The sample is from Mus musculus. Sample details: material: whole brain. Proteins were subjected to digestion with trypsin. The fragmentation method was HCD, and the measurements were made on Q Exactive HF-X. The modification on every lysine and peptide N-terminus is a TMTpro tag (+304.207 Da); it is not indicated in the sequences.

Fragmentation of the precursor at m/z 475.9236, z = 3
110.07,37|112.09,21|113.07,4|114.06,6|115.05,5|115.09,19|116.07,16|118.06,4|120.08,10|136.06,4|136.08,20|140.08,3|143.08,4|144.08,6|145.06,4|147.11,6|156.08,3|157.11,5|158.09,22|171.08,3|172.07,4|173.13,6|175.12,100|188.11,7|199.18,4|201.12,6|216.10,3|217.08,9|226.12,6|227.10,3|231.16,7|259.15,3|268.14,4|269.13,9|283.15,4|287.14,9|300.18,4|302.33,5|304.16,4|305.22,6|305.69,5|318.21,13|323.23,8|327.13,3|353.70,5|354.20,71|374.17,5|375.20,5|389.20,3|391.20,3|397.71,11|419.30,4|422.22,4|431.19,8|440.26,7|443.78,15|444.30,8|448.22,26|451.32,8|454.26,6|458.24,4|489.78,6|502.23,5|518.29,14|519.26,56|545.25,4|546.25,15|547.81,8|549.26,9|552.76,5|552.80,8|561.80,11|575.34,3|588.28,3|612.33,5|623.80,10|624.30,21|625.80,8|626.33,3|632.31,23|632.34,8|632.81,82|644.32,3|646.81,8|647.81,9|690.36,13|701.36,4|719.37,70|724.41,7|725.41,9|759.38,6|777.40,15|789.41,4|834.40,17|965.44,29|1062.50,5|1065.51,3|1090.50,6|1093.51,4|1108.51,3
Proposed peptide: RMDSIAGSER
Estimated confidence: high, 99%
Modifications: only the fixed ones
Chemical formula: C51[13C]7H101N17[15N]2O20S
Mass error: +8.6 ppm
Backbone bonds with an ion: 9 of 9
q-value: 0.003
Species: Mus musculus
Measured neutral mass: 1424.749 Da
Residues the ladder does not order: none
Peak assignments:
175.12  y1
304.16  y2
391.20  y3
448.22  y4
519.26  y5
632.34  y6
719.37  y7
834.40  y8
965.44  y9
231.16  b1++
354.20  b3++
397.71  b4++
454.26  b5++
489.78  b6++
518.29  b7++
561.80  b8++
626.33  b9++
157.11  y1-H2O
158.09  y1-NH3
287.14  y2-NH3
374.17  y3-NH3
431.19  y4-NH3
216.10  y4-NH3++
502.23  y5-NH3
701.36  y7-H2O
575.34  b2-NH3
690.36  b3-NH3
777.40  b4-NH3
389.20  b4-NH3++
552.80  b8-H2O++
145.06  internal GS
173.13  internal SI-CO
201.12  internal SI
217.08  internal SE
112.09  imm. R-NH3
305.22  cleaved tag